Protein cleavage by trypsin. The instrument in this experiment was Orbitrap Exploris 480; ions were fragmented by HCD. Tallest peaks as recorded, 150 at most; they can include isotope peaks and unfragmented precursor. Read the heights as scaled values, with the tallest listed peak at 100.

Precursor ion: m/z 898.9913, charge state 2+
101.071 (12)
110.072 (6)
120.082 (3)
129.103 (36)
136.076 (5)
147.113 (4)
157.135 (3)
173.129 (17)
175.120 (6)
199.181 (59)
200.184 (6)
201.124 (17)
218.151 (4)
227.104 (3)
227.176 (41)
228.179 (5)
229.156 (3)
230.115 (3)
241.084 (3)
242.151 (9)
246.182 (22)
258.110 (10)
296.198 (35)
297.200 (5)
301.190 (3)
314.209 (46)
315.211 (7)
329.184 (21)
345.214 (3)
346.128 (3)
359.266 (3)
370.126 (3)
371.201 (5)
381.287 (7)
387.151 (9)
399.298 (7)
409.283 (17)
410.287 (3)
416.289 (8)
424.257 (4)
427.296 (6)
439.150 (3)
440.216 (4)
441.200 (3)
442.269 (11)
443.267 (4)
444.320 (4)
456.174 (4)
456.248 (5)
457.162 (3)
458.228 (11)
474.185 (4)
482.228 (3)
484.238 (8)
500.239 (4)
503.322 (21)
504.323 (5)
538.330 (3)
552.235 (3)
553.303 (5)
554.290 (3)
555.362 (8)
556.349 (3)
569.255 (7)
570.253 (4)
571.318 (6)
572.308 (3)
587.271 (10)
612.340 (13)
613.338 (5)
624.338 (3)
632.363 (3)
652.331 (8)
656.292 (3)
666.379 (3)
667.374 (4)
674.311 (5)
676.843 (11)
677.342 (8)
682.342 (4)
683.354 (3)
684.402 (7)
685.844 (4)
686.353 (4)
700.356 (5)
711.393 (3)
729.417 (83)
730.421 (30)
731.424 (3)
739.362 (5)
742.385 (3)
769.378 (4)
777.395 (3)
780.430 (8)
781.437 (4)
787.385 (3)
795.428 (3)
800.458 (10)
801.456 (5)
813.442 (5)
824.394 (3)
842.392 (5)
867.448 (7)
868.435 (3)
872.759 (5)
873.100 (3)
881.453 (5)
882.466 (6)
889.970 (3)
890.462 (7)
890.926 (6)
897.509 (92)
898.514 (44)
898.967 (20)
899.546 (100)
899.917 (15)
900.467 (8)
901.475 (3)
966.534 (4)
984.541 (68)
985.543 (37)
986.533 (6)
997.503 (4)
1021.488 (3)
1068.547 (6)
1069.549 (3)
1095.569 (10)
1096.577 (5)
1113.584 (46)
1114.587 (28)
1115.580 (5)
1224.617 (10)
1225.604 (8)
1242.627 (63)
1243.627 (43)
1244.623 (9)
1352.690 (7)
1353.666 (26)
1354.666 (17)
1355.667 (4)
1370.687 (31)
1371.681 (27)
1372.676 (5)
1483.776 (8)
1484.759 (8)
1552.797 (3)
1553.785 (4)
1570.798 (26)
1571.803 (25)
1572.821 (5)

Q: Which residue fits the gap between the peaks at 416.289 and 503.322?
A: They sit 87.033 apart, and that matches serine (S) (residue mass 87.032).

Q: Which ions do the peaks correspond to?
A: 101.071: imm(Q); 173.129: int(IS-CO); 199.181: a2; 200.184: a2 iso1; 201.124: int(IS); 227.104: int(PE); 227.176: b2; 228.179: b2 iso1; 229.156: y2-NH3; 230.115: int(QE-CO); 242.151: int(LQ); 246.182: y2; 258.110: int(QE); 296.198: b3-H2O; 297.200: b3-H2O iso1; 314.209: b3; 315.211: b3 iso1; 329.184: int(SLQ); 346.128: int(EES); 359.266: y3; 387.151: int(QEE); 399.298: a4; 409.283: b4-H2O; 410.287: b4-H2O iso1; 416.289: y4; 427.296: b4; 442.269: int(ISLQ); 458.228: int(SLQE); 474.185: int(QEES); 482.228: int(PAPES); 500.239: int(LQEE); 503.322: y5; 504.323: y5 iso1; 538.330: b5-NH3; 555.362: b5; 612.340: int(PESGLK); 613.338: int(PESGLK) iso1; 632.363: y6; 666.379: b6-H2O; 667.374: b6-NH3; 676.843: y13-H2O 2+; 677.342: y13-H2O 2+ iso1; 684.402: b6; 685.844: y13 2+; 729.417: y7; 730.421: y7 iso1; 731.424: y7 iso2; 742.385: y14 2+; 777.395: y15-NH3 2+; 795.428: b7-H2O; 800.458: y8; 801.456: y8 iso1; 813.442: b7; 882.466: b8-H2O; 966.534: y10-H2O; 984.541: y10; 985.543: y10 iso1; 1068.547: b10; 1069.549: b10 iso1; 1095.569: y11-H2O; 1096.577: y11-H2O iso1; 1113.584: y11; 1114.587: y11 iso1; 1224.617: y12-H2O; 1225.604: y12-NH3; 1242.627: y12; 1243.627: y12 iso1; 1244.623: y12 iso2; 1352.690: y13-H2O; 1353.666: y13-NH3; 1354.666: y13-NH3 iso1; 1355.667: y13-NH3 iso2; 1370.687: y13; 1371.681: y13 iso1; 1372.676: y13 iso2; 1483.776: y14; 1552.797: y15-H2O; 1553.785: y15-NH3; 1570.798: y15; 1571.803: y15 iso1

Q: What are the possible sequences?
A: LISLQEESPAPESGLKV (99%)

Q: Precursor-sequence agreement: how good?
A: Taking 898.9856 as the calculated m/z, the error equals +6.3 ppm.

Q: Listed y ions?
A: y2, y3, y4, y5, y6, y7, y8, y10, y11, y12, y13, y14 and y15.

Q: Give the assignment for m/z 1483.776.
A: m/z 1483.776 is identified as y14, representing the last 14 residues (LQEESPAPESGLKV), charge 1+.